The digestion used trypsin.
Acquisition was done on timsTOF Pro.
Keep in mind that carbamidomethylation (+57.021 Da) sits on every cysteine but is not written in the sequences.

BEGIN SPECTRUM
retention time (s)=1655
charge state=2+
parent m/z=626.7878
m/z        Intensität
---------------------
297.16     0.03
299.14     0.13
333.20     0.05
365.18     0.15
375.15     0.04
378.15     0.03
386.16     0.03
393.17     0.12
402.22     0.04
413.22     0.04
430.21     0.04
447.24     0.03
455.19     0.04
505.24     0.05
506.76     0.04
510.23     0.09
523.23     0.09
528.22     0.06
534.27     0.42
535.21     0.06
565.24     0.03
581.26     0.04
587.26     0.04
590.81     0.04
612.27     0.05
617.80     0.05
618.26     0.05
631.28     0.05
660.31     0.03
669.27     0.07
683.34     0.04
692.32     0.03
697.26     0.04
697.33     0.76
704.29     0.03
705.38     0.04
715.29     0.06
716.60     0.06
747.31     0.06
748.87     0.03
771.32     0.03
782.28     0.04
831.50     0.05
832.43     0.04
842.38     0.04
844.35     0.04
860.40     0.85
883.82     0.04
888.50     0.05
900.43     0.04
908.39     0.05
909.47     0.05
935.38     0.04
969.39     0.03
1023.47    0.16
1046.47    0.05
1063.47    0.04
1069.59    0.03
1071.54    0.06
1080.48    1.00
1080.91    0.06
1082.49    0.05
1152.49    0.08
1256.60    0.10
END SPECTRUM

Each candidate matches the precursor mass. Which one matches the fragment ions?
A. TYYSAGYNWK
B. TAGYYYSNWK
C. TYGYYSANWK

Candidate B. Matched b and y ions per candidate: 1 for A, 6 for B and 1 for C.

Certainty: confident
Matched peaks: 447.24: y3+, 534.27: y4+, 697.33: y5+, 860.40: y6+, 1023.47: y7+, 1080.48: y8+, 430.21: y3-NH3+, 842.38: y6-H2O+